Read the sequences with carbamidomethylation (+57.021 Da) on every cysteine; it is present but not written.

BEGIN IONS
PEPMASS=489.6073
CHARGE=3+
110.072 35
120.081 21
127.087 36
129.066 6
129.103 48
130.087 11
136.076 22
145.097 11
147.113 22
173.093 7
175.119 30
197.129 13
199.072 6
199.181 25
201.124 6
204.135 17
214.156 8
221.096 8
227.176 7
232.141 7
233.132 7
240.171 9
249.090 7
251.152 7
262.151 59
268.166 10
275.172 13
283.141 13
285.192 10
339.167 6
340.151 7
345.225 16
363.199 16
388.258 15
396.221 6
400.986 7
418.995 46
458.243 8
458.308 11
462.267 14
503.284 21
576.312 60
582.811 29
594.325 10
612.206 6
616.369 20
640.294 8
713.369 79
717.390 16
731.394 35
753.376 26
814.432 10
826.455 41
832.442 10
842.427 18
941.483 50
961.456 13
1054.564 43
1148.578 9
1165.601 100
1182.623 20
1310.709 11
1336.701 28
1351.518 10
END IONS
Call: LK[Carbamyl]QLDLHNVSTR (moderate) or [Carbamyl]-LKQLDLHNVSTR (very weak)
Positional isomers that this scan does not fully resolve.
Species: Enterobacter cloacae | Precursor neutral mass: 1465.800 Da
Fragment matches for the first candidate:
y1 +R	175.119
y3 +ST	363.199
y4 +V	462.267
y5 +N	576.312
y6 +H	713.369
y7 +L	826.455
y8 +D	941.483
y9 +L	1054.564
y10 +Q	1182.623
b2 +LK[Carbamyl]	285.192
b8^2	503.284
y10-17	1165.601
y10-18^2	582.811
y11-17	1336.701
b2-17	268.166
b3-17	396.221
internal-LH	251.152
Imm-H	110.072

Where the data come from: The analysed material came from Enterobacter cloacae. Experimental condition: strain: ATCC 23355; material: cell lysate; extract: streptavidin enrichment of click-labelled proteins. Protease for the digest: trypsin. The experiment used Q Exactive Plus as its mass spectrometer. Note that fragments of known charge are reported as if singly charged.